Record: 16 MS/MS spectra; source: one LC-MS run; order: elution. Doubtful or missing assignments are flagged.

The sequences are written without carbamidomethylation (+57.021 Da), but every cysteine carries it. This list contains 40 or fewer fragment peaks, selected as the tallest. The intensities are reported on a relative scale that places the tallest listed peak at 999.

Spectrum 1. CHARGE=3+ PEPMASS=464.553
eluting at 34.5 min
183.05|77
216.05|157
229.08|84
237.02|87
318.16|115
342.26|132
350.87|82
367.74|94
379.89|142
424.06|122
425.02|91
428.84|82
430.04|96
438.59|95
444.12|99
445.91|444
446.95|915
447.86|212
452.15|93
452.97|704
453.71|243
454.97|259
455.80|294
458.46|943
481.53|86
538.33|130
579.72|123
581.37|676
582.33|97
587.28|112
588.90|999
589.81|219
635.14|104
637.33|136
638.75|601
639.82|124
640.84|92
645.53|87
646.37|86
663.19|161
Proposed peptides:
1. TNTNNLVYHCR (99%)
Mods: only the fixed ones
Intensity explained: 28%
Protein: Uncharacterized protein (PMACD_LOCUS16041, A0A821Y7D6)
Peak labels: 635.14 -> y4, 367.74 -> y5++, 481.53 -> y7++, 538.33 -> y8++, 588.90 -> y9++, 216.05 -> b2, 318.16 -> y2-NH3 or y4++, 458.46 -> precursor-H2O+++

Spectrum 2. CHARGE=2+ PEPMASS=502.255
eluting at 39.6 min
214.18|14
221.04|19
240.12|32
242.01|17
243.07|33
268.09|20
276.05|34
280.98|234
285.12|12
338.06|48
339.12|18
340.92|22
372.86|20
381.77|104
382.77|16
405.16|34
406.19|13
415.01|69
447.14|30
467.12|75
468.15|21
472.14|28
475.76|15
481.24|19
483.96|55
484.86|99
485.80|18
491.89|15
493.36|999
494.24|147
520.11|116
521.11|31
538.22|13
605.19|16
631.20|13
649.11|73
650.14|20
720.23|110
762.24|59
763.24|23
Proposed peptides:
1. QILEDETR (99%)
Mods: none
Intensity explained: 60%
Peak labels: 276.05 -> y2, 405.16 -> y3, 520.11 -> y4, 649.11 -> y5, 762.24 -> y6, 381.77 -> y6++, 338.06 -> b3-NH3, 467.12 -> b4-NH3, 493.36 -> precursor-H2O++, 406.19 -> y3 isotope, 468.15 -> b4-NH3 isotope, 521.11 -> y4 isotope, 650.14 -> y5 isotope, 763.24 -> y6 isotope

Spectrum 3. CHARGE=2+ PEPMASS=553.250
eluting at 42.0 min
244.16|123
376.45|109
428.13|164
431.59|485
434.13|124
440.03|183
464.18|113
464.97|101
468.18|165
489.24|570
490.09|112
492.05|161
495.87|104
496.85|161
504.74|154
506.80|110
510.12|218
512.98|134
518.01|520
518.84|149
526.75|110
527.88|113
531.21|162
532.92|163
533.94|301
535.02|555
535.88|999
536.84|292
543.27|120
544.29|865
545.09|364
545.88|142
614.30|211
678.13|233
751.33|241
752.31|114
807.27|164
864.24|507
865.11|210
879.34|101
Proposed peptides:
1. AGIGEEDMAGR (99%)
Mods: none
Intensity explained: 35%
Peak labels: 434.13 -> y4, 678.13 -> y6, 807.27 -> y7, 864.24 -> y8, 489.24 -> y9++, 518.01 -> y10++, 428.13 -> b5, 531.21 -> y5-H2O, 544.29 -> precursor-H2O++, 865.11 -> y8 isotope

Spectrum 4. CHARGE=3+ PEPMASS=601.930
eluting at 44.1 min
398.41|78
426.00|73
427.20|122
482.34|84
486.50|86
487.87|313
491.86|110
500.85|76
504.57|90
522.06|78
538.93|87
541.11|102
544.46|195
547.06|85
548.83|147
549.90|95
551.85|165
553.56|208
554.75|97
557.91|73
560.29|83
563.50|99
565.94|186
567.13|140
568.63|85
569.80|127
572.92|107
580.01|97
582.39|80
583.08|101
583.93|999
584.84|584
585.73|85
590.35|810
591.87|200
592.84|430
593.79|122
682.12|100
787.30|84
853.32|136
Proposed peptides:
1. ETIDNSYQGNDYQTR (90%)
Mods: none
Intensity explained: 10%
Protein: Uncharacterized protein (PIBRA_LOCUS9384, A0A9P0XCH2)
Peak labels: 682.12 -> y5, 398.41 -> y6++, 853.32 -> y7, 427.20 -> y7++, 787.30 -> y13++, 504.57 -> b9++, 572.92 -> y9++ or b5

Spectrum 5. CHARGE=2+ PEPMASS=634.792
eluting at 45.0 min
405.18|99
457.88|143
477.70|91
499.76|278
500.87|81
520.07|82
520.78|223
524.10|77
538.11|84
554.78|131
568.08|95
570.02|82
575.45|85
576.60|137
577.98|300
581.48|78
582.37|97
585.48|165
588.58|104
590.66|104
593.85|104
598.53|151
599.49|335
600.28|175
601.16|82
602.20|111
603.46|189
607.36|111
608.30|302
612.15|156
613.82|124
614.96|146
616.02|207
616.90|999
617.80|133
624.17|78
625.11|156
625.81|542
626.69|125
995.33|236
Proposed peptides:
1. ICNMVM(+15.99)VTER (80%)
2. ICNM(+15.99)VMVTER (10%)
Same sequence; the site is what is uncertain.
Peak labels (first sequence): 405.18 -> y3, 995.33 -> y8, 625.81 -> precursor-H2O++

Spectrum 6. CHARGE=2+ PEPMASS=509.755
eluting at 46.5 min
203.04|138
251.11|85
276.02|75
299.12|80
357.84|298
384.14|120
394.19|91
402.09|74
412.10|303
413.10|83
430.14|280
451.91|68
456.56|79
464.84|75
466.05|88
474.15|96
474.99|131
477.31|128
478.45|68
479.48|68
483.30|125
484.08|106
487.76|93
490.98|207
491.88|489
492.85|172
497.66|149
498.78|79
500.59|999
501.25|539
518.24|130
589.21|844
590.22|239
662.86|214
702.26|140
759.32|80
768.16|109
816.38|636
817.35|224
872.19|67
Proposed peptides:
1. SDGGLAEIEK (99%)
Mods: none
Intensity explained: 54%
Protein: glutamine synthetase (A0A220K8L0)
Peak labels: 276.02 -> y2, 518.24 -> y4, 589.21 -> y5, 702.26 -> y6, 759.32 -> y7, 816.38 -> y8, 203.04 -> b2, 430.14 -> b5, 299.12 -> b4-H2O, 412.10 -> b5-H2O, 402.09 -> a5, 500.59 -> precursor-H2O++, 413.10 -> b5-H2O isotope, 590.22 -> y5 isotope, 817.35 -> y8 isotope

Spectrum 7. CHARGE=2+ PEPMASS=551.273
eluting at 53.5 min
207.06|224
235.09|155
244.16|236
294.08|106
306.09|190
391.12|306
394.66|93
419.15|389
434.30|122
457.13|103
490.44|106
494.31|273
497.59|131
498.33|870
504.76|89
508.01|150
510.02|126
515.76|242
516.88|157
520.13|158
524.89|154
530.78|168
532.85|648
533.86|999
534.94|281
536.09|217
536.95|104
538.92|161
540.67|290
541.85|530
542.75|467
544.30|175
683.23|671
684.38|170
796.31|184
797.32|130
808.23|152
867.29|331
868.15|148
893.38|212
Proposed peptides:
1. YAAIFTCQK (98%)
Mods: only the fixed ones
Intensity explained: 30%
Peak labels: 683.23 -> y5, 796.31 -> y6, 867.29 -> y7, 434.30 -> y7++, 235.09 -> b2, 306.09 -> b3, 419.15 -> b4, 207.06 -> a2, 541.85 -> precursor-H2O++, 684.38 -> y5 isotope, 868.15 -> y7 isotope

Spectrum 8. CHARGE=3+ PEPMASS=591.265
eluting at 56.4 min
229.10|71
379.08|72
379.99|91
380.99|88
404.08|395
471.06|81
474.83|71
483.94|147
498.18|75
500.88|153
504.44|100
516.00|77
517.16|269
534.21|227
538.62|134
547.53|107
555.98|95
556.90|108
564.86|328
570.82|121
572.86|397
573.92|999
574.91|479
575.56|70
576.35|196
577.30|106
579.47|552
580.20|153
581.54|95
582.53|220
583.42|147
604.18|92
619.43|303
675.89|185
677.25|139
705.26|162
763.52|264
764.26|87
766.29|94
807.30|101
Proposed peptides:
1. VEGTEYQMETSLDNR (99%)
Mods: none
Intensity explained: 28%
Protein: Fibrinogen C-terminal domain-containing protein (PIBRA_LOCUS14281, A0A9P0TW94)
Peak labels: 404.08 -> y3, 517.16 -> y4, 604.18 -> y5, 705.26 -> y6, 547.53 -> y9++, 229.10 -> b2, 516.00 -> b5, 807.30 -> b7, 534.21 -> b9++, 498.18 -> b5-H2O, 575.56 -> b10-H2O++, 619.43 -> b11-H2O++, 675.89 -> b12-H2O++

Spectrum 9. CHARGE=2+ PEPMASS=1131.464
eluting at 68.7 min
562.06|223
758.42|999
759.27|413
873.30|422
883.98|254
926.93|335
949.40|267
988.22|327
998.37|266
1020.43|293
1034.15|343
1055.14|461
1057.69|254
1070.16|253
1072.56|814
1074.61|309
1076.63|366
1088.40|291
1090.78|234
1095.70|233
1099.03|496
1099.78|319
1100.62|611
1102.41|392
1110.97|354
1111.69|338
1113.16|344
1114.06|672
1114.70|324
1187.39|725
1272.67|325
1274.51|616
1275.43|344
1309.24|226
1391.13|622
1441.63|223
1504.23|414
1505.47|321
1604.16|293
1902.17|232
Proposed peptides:
1. AMTDCFM(+15.99)DSGPCDPVSQSLK (50%)
2. AM(+15.99)TDCFMDSGPCDPVSQSLK (35%)
Same sequence; the site is what is uncertain.
Protein: Chemosensory protein (A0A220K8M0)
Peak labels (first sequence): 562.06 -> y5, 758.42 -> y7, 1187.39 -> y11, 1274.51 -> y12, 1095.70 -> y19++, 988.22 -> b8, 1504.23 -> b13, 873.30 -> y8 or b7, 759.27 -> y7 isotope, 1275.43 -> y12 isotope

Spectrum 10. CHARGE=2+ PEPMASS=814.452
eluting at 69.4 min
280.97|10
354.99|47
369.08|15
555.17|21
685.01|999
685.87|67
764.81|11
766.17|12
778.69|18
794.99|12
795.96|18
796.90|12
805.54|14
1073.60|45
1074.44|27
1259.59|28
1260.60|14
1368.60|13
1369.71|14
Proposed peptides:
1. VCPPTPPALVVQPPR (90%)
Mods: only the fixed ones
Intensity explained: 82%
Peak labels: 369.08 -> y3, 1073.60 -> y10, 685.01 -> y13++, 555.17 -> b5, 1259.59 -> b12, 1074.44 -> y10 isotope, 1260.60 -> b12 isotope

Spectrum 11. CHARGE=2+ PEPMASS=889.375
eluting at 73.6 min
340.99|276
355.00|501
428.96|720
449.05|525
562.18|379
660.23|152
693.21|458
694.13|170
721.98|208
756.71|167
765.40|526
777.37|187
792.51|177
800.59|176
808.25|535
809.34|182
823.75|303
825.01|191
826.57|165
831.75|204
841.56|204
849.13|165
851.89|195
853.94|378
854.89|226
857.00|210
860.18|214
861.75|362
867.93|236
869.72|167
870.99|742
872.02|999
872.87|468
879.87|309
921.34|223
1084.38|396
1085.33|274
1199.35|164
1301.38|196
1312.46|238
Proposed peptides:
1. TFNNGCYLDMINCR (99%)
Mods: only the fixed ones
Intensity explained: 32%
Peak labels: 449.05 -> y3, 562.18 -> y4, 693.21 -> y5, 808.25 -> y6, 921.34 -> y7, 1084.38 -> y8, 1301.38 -> y10, 765.40 -> y12++, 694.13 -> b6, 1199.35 -> b10-NH3, 1312.46 -> b11-NH3, 809.34 -> y6 isotope

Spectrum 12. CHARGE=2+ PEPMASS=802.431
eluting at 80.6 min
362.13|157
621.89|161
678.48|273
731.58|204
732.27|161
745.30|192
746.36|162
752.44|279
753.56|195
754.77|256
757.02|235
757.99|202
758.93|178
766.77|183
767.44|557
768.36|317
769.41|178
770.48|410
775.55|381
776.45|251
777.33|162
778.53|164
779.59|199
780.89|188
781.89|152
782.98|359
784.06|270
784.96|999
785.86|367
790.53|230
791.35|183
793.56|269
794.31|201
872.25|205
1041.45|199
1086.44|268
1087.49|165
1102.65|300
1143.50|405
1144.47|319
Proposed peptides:
1. TFLVGPDVGETIEVK (90%)
Mods: none
Intensity explained: 23%
Protein: pyruvate carboxylase (PIBRA_LOCUS8211, A0A9P0XEF4)
Peak labels: 775.55 -> y7, 1086.44 -> y10, 1143.50 -> y11, 621.89 -> y12++, 678.48 -> y13++, 362.13 -> b3, 793.56 -> precursor-H2O++, 1087.49 -> y10 isotope, 1144.47 -> y11 isotope

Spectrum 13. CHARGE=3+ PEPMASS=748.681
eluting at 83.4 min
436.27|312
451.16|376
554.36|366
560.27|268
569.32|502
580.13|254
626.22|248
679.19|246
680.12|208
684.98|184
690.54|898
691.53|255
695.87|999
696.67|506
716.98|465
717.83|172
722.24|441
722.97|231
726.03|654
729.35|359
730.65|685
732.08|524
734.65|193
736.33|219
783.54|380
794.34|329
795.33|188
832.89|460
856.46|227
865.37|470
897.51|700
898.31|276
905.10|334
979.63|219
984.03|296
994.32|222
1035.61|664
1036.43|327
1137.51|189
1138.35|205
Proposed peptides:
1. NYGEDKDESVIEADVEYLR (99%)
Mods: none
Intensity explained: 51%
Peak labels: 451.16 -> y3, 580.13 -> y4, 679.19 -> y5, 794.34 -> y6, 865.37 -> y7, 994.32 -> y8, 554.36 -> y9++, 984.03 -> y17++, 1137.51 -> b10, 569.32 -> b10++, 626.22 -> b11++, 690.54 -> b12++, 726.03 -> b13++, 783.54 -> b14++, 832.89 -> b15++, 897.51 -> b16++, 1035.61 -> b18++, 560.27 -> b10-H2O++, 795.33 -> y6 isotope

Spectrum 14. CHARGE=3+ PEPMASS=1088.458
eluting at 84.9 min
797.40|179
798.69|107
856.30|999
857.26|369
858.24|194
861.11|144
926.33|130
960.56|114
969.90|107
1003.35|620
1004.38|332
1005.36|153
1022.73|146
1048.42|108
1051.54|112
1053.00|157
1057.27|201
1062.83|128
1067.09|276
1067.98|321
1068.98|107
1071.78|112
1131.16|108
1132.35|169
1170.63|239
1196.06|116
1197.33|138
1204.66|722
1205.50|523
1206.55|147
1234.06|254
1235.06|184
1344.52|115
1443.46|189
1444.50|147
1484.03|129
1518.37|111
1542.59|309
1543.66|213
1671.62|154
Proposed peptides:
1. VEAPESAIECEEVVEDTNMQFPYCCTR (90%)
Mods: only the fixed ones
Intensity explained: 59%
Peak labels: 856.30 -> y6, 1003.35 -> y7, 960.56 -> y15++, 1234.06 -> y19++, 1518.37 -> y25++, 797.40 -> b8, 926.33 -> b9, 1344.52 -> b12, 1443.46 -> b13, 1542.59 -> b14, 1671.62 -> b15, 1067.09 -> b19++, 1131.16 -> b20++, 1204.66 -> b21++, 857.26 -> y6 isotope, 1004.38 -> y7 isotope, 1444.50 -> b13 isotope, 1543.66 -> b14 isotope

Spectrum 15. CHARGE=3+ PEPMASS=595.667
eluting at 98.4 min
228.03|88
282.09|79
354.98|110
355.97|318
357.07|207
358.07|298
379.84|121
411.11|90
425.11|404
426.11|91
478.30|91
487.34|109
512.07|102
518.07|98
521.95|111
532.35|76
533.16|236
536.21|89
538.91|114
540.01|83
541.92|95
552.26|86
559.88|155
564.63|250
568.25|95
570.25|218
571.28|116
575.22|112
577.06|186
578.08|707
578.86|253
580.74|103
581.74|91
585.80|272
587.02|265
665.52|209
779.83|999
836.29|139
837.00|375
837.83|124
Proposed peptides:
1. INDLLELFKEPLNAR (90%)
Mods: none
Intensity explained: 20%
Peak labels: 570.25 -> y5, 665.52 -> y11++, 779.83 -> y13++, 228.03 -> b2 or y2-H2O

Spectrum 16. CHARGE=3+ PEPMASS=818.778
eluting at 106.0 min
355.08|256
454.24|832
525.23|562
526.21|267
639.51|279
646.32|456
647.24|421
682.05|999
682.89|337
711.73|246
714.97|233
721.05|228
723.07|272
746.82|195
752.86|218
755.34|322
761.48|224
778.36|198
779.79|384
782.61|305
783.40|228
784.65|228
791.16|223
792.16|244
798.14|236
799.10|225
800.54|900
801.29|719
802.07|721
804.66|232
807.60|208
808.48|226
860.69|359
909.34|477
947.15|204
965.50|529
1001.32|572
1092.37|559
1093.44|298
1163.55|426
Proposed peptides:
1. SLYLSGNPLFAPDLQEALAPLPK (90%)
Mods: none
Intensity explained: 44%
Peak labels: 454.24 -> y4, 525.23 -> y5, 646.32 -> y12++, 682.05 -> y13++, 755.34 -> y14++, 860.69 -> y16++, 1092.37 -> b10, 1163.55 -> b11, 909.34 -> b17++, 965.50 -> b18++, 1001.32 -> b19++, 526.21 -> y5 isotope, 1093.44 -> b10 isotope

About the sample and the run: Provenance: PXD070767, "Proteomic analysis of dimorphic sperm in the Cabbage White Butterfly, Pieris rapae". The specimen is from Pieris rapae rapae. The study characterizes the sperm proteome of the Cabbage White butterfly, comparing fertilizing eupyrene sperm with anucleate apyrene sperm. Sperm morphs were separated by panning from wild-caught adult males, pooled three males per biological replicate (six per morph), and analyzed label-free with technical replicates. The sample: health: wild-caught adult male. Protein cleavage by trypsin. Instrument: Orbitrap Fusion Lumos (fragmentation by CID). The fragment scans are low resolution (about ±0.5 m/z).